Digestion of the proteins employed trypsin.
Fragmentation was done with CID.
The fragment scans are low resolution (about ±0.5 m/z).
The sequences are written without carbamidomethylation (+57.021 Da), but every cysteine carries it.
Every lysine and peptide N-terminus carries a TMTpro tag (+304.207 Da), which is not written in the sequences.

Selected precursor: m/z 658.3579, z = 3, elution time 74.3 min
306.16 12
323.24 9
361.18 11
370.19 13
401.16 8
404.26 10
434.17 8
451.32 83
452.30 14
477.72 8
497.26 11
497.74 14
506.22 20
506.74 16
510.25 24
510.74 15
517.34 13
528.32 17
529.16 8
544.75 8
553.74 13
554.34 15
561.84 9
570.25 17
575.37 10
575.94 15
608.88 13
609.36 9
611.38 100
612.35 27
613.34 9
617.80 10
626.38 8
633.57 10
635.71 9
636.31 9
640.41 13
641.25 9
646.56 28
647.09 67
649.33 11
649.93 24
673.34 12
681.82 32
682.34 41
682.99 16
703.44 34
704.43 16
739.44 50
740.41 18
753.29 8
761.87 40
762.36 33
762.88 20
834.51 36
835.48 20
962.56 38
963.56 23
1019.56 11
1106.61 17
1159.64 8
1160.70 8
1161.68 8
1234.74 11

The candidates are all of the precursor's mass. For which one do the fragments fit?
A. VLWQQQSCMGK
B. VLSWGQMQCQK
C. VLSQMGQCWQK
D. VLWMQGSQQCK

D, namely VLWMQGSQQCK.

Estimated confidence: 99%
What each peak is:
| m/z | ion |
|---|---|
| 306.16 | y2^2+ |
| 370.19 | y3^2+ |
| 404.26 | b1 |
| 451.32 | y1 |
| 452.30 | y1 isotope |
| 477.72 | y5^2+ |
| 506.22 | y6^2+ |
| 510.25 | b6^2+ |
| 517.34 | b2 |
| 544.75 | b7-H2O^2+ |
| 553.74 | b7^2+ |
| 570.25 | y7^2+ |
| 608.88 | b8-H2O^2+ |
| 611.38 | y2 |
| 612.35 | y2 isotope |
| 617.80 | b8^2+ |
| 636.31 | y8^2+ |
| 682.34 | b9^2+ |
| 703.44 | b3 |
| 704.43 | b3 isotope |
| 739.44 | y3 |
| 740.41 | y3 isotope |
| 761.87 | b10^2+ |
| 834.51 | b4 |
| 835.48 | b4 isotope |
| 962.56 | b5 |
| 963.56 | b5 isotope |
| 1019.56 | b6 |
| 1106.61 | b7 |
| 1234.74 | b8 |